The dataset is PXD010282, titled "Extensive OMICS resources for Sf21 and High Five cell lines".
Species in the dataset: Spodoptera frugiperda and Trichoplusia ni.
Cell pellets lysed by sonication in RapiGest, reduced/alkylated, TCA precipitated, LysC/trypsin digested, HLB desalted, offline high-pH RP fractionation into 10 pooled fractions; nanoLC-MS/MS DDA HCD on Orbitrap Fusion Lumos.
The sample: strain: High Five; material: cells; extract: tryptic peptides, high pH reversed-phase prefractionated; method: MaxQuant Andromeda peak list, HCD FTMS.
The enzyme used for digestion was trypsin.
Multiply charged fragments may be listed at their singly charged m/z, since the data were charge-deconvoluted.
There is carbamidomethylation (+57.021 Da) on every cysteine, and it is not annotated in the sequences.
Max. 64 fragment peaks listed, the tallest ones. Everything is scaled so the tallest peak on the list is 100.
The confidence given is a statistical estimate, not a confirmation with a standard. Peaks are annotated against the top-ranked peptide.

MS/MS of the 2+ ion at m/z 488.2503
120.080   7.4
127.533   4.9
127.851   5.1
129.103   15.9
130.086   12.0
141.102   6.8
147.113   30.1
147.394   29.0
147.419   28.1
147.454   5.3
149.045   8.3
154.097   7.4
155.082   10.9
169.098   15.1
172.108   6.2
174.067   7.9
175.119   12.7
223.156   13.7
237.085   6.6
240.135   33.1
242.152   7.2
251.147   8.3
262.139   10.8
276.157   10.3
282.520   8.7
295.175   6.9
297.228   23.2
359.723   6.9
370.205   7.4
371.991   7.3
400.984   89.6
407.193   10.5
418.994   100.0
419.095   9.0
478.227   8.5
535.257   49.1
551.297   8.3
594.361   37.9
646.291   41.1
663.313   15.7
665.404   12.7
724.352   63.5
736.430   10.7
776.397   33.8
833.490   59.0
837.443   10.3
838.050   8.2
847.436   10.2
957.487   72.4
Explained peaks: {"y1": 147.113, "y2": 276.157, "y3": 407.193, "y4": 478.227, "y5": 535.257, "y6": 663.313, "y7": 776.397, "y8": 847.436, "y1-H2O": 129.103, "y1-NH3": 130.086, "y6-NH3": 646.291, "b3-H2O": 295.175, "b6-H2O": 551.297, "a2": 172.108}
Peptide call: QALQGAMEK
Assignment confidence: 99%
Next best: none in contention
Calculated mass: 974.4855 Da
Error: +0.5 ppm
Explained intensity: 25%
Protein: Ecto-NOX disulfide-thiol exchanger 2-like (LOC113496549, A0A7E5VTH0)
Position in protein: 516-524
Observed mass: 974.486 Da
Order not fixed by the main ion series: none